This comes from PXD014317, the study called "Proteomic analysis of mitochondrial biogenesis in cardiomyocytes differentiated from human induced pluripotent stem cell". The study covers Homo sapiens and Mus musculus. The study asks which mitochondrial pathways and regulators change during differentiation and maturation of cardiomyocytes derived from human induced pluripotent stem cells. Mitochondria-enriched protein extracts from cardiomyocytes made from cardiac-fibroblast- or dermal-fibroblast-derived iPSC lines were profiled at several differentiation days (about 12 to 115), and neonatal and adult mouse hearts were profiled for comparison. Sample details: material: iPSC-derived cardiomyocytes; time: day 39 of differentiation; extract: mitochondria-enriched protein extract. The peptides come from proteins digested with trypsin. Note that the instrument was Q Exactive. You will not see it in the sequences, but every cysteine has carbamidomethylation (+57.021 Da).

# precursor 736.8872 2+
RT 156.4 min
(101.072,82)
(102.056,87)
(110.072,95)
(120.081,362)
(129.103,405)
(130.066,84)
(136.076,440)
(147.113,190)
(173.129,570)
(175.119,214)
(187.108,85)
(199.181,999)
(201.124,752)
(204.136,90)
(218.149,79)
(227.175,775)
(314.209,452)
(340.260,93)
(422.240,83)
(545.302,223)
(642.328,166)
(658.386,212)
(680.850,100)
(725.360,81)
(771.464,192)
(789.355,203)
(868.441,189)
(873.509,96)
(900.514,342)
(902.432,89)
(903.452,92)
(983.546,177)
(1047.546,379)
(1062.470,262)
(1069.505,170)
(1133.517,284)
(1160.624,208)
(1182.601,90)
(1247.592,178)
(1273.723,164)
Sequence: LILACIM[Oxidation]GYFAGK, high, 99%
Formula: C68H109N15O17S2 | Precursor mass error: +2.1 ppm | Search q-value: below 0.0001 | From protein: OCIA domain-containing protein 1 (OCIAD1, Q9NX40) | Neutral mass: 1471.760 Da | Stretches of unproven order: G8-Y9, F10-A11
Annotated peaks: y(1) = 147.113; y(2) = 204.136; y(4) = 422.240; y(6) = 642.328; y(7) = 789.355; y(8) = 902.432; y(9) = 1062.470; y(10) = 1133.517; b(2) = 227.175; b(3) = 340.260; y(1)-H2O = 129.103; y(2)-NH3 = 187.108; y(7)-CH4SO = 725.360; y(11)-CH4SO = 1182.601; a(2) = 199.181; imm F = 120.081; imm Y = 136.076
Likely also present: TVLIM[Oxidation]ELINNVAK, charge 2, m/z 737.42; its peaks: b(2) = 201.124; y(2) = 218.149; b(3) = 314.209; y(5) = 545.302; y(6) = 658.386; y(8) = 900.514; y(9) = 1047.546; y(11) = 1273.723